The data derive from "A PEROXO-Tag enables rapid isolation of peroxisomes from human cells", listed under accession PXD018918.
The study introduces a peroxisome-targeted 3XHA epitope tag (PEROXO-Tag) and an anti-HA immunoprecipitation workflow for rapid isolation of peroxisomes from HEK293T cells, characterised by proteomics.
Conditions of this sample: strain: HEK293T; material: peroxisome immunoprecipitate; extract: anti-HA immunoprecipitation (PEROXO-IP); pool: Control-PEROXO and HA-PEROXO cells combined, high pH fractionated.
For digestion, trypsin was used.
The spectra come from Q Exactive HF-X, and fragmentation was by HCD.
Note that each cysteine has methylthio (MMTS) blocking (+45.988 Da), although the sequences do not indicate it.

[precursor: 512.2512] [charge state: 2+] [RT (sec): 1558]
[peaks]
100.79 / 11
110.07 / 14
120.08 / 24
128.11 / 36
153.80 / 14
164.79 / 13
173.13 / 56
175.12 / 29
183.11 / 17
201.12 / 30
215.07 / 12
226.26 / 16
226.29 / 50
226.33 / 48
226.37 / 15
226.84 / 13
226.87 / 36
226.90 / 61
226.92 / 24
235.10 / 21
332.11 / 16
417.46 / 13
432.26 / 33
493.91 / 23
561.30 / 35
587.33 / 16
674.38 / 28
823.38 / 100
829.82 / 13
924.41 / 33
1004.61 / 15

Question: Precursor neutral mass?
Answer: Result 1022.488 Da; calc: (m/z − 1.00728) × 2.

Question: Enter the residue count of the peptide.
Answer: Its length is 9 residues.

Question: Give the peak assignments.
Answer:
173.13 → a2
175.12 → y1
183.11 → b2-H2O
201.12 → b2
332.11 → b3-H2O
432.26 → y4
561.30 → y5
674.38 → y6
823.38 → y7
924.41 → y8

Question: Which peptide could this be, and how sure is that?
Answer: VTCLESGLR
Reliability: secure, 99%

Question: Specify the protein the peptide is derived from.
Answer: Mitochondrial-processing peptidase subunit beta (PMPCB, O75439), residues 60 to 68.

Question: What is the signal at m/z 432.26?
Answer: The signal at m/z 432.26 is annotated y4: the last 4 residues (SGLR), charge 1+.

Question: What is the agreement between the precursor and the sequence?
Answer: The error is -1.0 ppm relative to the theoretical m/z of 512.2517.